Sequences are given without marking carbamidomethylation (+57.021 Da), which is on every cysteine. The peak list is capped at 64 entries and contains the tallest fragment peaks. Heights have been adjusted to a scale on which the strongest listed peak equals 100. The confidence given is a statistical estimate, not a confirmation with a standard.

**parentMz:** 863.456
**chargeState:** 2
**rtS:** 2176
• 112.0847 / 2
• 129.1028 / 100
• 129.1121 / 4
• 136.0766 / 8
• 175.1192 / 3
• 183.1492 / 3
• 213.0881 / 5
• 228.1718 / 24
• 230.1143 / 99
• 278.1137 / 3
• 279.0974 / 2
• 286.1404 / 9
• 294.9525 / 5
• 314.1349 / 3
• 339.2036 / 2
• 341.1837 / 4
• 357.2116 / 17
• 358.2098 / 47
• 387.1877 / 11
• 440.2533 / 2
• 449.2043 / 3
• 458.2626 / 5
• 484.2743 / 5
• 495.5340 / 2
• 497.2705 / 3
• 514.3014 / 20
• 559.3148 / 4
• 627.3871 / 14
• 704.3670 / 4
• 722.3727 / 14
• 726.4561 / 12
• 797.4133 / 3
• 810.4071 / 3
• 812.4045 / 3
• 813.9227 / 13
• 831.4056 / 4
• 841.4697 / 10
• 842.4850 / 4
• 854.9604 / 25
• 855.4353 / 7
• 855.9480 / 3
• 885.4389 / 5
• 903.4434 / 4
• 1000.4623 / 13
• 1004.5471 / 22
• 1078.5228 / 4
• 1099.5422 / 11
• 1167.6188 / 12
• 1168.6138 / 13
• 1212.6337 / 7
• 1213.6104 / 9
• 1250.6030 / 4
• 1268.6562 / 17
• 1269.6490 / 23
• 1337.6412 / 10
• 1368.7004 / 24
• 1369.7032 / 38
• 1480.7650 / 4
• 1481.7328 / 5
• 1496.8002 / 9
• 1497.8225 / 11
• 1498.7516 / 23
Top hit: VKETTYYDVLGVKPN
Conf.: 99%
Formula: C79H124N18O25
Monoisotopic mass: 1724.8985 Da
Protein: DnaJ homolog subfamily A member 1 (DNAJA1, P31689)
Protein positions: 2-16
Species: Homo sapiens
Measured neutral mass: 1724.897 Da
Stretches of unproven order: P14-N15
Interpreted peaks: imm Y = 136.0766 | y2-NH3 = 213.0881 | b2 = 228.1718 | y2 = 230.1143 | int(YD) = 279.0974 | b3-H2O = 339.2036 | y3-NH3 = 341.1837 | b3 = 357.2116 | y3 = 358.2098 | b4-H2O = 440.2533 | b4 = 458.2626 | y5-NH3 = 497.2705 | y5 = 514.3014 | b5 = 559.3148 | y6 = 627.3871 | b6-H2O = 704.3670 | b6 = 722.3727 | y7 = 726.4561 | y14++ = 813.9227 | y8 = 841.4697 | b7 = 885.4389 | b8 = 1000.4623 | y9 = 1004.5471 | b9 = 1099.5422 | y10 = 1167.6188 | y10 iso1 = 1168.6138 | b10 = 1212.6337 | y11 = 1268.6562 | b11 = 1269.6490 | b12 = 1368.7004 | y12 = 1369.7032 | y13-NH3 = 1481.7328 | b13 = 1496.8002 | y13 = 1498.7516

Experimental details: The sample material stems from Homo sapiens. How were the ions fragmented? By HCD.